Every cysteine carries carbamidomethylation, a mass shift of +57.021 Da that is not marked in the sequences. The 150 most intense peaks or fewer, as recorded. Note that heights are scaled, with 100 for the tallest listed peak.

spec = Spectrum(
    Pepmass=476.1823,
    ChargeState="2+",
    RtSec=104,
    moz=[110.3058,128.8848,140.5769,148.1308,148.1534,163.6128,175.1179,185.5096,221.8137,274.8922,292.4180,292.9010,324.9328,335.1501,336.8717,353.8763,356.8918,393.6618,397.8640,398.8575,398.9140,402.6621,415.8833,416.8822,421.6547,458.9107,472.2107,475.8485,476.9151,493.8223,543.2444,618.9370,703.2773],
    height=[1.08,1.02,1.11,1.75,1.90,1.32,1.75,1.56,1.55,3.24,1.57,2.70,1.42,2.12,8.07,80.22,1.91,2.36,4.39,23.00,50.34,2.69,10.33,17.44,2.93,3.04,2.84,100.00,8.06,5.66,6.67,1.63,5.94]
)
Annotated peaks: y1 175.1179 | y2 335.1501 | y3 472.2107 | y4 543.2444 | y5 703.2773 | y6(2+) 402.6621 | y6-H2O(2+) 393.6618
Match: M(+15.99)TCAHCR
Probability: 90%
Mods: oxidation on M1; Molecular formula: C34H58N14O12S3; Precursor mass error: -2.1 ppm; Bonds covered: 6 of 6; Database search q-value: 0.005; Precursor neutral mass: 950.350 Da; Residues whose order the peaks leave open: none

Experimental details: Deep-scale proteomes of cell line models used in SARS-CoV-2 research (Calu-3, Caco-2, ACE2-transfected A549, Vero E6) and proteome changes upon viral infection of Vero E6 cells, reanalysed here. The protease here was trypsin. Measured on Orbitrap Fusion Lumos.